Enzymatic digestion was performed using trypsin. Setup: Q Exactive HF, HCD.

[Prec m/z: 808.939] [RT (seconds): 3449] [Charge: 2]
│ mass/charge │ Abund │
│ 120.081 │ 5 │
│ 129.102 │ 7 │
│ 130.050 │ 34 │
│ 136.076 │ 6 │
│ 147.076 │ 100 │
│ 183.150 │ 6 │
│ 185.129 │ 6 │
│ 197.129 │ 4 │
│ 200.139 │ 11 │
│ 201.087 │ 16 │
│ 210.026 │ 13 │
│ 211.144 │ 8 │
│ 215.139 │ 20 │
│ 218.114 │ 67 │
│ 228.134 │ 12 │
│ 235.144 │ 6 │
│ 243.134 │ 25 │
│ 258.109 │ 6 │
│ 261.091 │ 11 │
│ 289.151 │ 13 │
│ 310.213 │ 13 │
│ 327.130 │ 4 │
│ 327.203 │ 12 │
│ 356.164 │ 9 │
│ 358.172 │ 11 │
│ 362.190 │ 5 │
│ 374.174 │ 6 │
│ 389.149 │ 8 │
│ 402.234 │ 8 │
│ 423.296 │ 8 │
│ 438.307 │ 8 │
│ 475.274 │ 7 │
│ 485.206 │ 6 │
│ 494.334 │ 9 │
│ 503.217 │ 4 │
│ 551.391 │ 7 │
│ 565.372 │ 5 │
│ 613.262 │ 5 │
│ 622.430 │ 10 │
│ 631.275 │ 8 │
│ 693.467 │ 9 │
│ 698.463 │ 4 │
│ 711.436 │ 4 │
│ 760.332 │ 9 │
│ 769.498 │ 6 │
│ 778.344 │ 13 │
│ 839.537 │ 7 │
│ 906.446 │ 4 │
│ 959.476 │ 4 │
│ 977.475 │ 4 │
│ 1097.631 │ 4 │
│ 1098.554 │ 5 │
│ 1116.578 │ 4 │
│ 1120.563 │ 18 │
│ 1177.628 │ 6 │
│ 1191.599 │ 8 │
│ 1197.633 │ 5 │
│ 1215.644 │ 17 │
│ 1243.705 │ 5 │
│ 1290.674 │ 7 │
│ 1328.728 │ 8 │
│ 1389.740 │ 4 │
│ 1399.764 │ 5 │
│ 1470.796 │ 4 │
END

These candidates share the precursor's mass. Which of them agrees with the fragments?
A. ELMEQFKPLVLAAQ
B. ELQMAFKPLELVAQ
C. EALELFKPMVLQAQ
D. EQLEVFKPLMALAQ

A, i.e. ELMEQFKPLVLAAQ.

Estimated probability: 99%
Marked peaks:
immonium F: 120.081
y1-17: 130.050
y1: 147.076
internal PL-28: 183.150
internal LA: 185.129
y2-17: 201.087
internal PL: 211.144
a2: 215.139
y2: 218.114
b2: 243.134
internal EQ: 258.109
internal ME: 261.091
y3: 289.151
internal PLV: 310.213
b3-18: 356.164
b3: 374.174
internal MEQ: 389.149
y4: 402.234
internal PLVL: 423.296
internal KPLV: 438.307
b4-18: 485.206
internal PLVLA: 494.334
b4: 503.217
internal PLVLAA: 565.372
b5-18: 613.262
b5: 631.275
y7: 711.436
b6-18: 760.332
b6: 778.344
y8: 839.537
b7: 906.446
y10-17: 1097.631
b9: 1116.578
b10-18: 1197.633
b10: 1215.644
y11: 1243.705
b11: 1328.728
b12: 1399.764
b13: 1470.796